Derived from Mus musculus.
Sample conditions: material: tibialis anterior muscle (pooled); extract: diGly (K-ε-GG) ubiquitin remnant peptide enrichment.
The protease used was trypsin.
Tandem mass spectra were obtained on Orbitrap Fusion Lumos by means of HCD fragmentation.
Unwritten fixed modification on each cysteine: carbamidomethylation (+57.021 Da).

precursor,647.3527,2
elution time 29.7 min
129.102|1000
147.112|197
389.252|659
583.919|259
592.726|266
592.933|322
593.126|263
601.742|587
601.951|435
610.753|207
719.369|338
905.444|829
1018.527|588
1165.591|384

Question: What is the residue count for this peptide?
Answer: Peptide length = 9 residues.

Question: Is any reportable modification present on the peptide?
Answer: Yes, the peptide bears a diglycine remnant of ubiquitin on K8.

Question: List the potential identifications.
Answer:
1. KFIWNSEK[+114.0429]K 95%

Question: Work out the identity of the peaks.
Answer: 147.112 is y1; 719.369 is y5; 1018.527 is y7; 1165.591 is y8; 389.252 is b3; 905.444 is b7; 129.102 is y1-18

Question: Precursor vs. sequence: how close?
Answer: +2.4 ppm, based on a calculated m/z of 647.3511.

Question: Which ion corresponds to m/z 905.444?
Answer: The peak at m/z 905.444 is assigned to b7, which represents the first 7 residues (KFIWNSE), charge 1+.

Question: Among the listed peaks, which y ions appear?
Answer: y1, y5, y7 and y8.

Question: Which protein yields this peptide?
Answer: Sodium/potassium-transporting ATPase subunit beta-1 (Atp1b1, P14094), residues 14 to 22.